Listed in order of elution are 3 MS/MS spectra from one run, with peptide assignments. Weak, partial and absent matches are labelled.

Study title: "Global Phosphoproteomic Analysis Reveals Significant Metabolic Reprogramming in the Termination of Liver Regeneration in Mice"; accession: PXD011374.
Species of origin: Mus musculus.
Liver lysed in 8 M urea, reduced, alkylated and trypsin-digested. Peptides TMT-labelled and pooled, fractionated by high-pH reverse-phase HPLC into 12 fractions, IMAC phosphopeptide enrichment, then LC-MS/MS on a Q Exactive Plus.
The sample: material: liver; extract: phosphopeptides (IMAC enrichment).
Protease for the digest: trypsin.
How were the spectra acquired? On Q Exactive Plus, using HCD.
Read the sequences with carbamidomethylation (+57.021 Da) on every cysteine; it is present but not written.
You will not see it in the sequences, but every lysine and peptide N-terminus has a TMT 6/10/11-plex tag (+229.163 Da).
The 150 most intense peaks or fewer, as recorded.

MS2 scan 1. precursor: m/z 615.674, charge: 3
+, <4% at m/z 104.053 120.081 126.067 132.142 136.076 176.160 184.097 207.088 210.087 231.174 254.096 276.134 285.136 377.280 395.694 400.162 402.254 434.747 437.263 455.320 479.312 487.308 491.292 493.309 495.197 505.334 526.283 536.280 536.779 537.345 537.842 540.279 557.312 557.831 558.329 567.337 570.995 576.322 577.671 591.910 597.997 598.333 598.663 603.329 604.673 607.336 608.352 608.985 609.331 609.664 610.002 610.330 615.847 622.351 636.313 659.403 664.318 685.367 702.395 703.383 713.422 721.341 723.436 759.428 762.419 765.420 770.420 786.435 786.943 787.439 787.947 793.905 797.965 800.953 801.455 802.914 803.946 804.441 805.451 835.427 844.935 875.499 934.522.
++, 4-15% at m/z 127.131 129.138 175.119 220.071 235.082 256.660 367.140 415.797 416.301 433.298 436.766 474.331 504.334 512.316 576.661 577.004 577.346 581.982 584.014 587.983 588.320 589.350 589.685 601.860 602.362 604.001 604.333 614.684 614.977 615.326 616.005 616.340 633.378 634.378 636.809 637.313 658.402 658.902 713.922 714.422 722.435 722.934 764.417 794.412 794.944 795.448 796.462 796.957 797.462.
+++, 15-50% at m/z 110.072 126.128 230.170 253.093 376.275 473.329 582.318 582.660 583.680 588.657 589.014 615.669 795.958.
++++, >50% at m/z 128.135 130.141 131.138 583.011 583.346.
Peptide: SKES[+79.9663]LQEAGK with an M+1 precursor
Certainty: 75%
Annotated peaks: 126.13 reporter; 127.13 reporter; 128.14 reporter; 129.14 reporter; 130.14 reporter; 131.14 reporter; 132.14 reporter 13C; 230.17 cleaved tag; 231.17 cleaved tag 13C; 376.28 y1; 377.28 y1 13C; 402.25 b3++; 433.30 y2; 436.77 b4-H3PO4++; 437.26 b4-H3PO4++ 13C; 487.31 y3-NH3; 493.31 b5-H3PO4++; 504.33 y3; 505.33 y3 13C; 633.38 y4; 634.38 y4 13C; 764.42 y9++

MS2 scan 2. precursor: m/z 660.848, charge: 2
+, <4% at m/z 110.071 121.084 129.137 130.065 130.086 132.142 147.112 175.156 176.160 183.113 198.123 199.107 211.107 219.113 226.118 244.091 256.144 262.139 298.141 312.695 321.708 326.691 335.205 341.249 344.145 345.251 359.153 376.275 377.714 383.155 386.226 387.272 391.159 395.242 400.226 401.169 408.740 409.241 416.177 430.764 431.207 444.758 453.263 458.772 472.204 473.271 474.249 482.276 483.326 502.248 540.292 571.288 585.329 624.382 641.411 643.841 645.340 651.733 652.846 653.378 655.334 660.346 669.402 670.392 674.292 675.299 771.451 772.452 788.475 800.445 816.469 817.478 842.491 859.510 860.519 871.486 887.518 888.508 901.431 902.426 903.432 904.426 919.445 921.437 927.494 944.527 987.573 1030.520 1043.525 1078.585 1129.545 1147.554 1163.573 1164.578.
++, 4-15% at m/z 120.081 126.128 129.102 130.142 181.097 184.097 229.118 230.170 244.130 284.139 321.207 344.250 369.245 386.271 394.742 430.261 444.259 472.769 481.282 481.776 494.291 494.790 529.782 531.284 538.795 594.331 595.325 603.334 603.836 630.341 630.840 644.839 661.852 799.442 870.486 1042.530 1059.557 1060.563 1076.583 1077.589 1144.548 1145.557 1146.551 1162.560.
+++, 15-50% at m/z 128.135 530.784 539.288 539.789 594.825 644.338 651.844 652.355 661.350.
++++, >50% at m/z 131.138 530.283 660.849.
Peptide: unassigned

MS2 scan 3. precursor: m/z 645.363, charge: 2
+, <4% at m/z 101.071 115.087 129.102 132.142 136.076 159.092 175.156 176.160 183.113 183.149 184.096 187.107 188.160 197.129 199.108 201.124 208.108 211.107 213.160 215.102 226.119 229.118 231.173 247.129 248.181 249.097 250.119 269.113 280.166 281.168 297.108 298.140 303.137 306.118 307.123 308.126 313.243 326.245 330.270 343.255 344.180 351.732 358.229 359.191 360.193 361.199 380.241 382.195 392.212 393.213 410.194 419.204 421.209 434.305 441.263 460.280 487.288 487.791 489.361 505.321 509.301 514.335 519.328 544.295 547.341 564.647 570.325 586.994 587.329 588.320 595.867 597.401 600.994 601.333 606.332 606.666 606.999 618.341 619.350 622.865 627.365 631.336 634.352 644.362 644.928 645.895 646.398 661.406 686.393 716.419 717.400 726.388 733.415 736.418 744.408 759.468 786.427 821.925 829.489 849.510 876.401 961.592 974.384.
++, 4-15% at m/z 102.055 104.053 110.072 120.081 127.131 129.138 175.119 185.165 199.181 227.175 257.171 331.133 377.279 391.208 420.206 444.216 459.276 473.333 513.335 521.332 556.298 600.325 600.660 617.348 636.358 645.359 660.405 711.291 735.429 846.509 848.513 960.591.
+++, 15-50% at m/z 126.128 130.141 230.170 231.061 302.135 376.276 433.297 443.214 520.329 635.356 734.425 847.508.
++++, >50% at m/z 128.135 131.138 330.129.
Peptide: no peptide assigned